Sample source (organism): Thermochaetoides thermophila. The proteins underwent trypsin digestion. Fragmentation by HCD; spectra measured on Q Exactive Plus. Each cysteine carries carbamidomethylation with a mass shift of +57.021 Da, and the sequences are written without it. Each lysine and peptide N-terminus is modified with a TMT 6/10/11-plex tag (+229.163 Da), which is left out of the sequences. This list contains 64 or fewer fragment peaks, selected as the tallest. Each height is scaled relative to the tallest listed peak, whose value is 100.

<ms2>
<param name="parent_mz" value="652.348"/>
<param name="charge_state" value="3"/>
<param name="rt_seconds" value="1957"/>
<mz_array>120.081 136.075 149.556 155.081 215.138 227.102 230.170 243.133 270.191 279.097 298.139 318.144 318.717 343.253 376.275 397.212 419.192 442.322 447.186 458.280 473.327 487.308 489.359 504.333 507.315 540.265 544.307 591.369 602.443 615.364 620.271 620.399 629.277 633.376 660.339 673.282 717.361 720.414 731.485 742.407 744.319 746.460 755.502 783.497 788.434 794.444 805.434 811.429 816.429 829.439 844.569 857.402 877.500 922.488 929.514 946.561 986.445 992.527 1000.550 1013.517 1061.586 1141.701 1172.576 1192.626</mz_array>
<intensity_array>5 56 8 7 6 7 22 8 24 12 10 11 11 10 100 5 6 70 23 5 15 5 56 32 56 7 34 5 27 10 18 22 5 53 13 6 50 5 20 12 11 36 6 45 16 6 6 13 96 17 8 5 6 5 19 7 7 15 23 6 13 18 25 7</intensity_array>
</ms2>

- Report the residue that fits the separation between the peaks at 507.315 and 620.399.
  The gap is 113.084, which matches leucine or isoleucine (L/I), residue mass 113.084.

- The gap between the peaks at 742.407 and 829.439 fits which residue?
  Gap of 87.032 observed, consistent with residue mass 87.032 for serine (S).

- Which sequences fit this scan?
    WGAPTSLDDYLMK: secure

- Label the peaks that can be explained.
  y1	376.275
y2	507.315
y3	620.399
y6	1013.517
b3	544.307
b5	742.407
b6	829.439
b9	1172.576
b6-H2O	811.429
int. PTSLDD	629.277
imm. Y	136.075
tag ion	230.170

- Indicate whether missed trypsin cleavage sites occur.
  No site was missed.

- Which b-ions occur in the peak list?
  b3, b5, b6 and b9.

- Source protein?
  Hydrolase-like protein (CTHT_0049390, G0SB94, Chaetomium thermophilum), residues 593 to 605.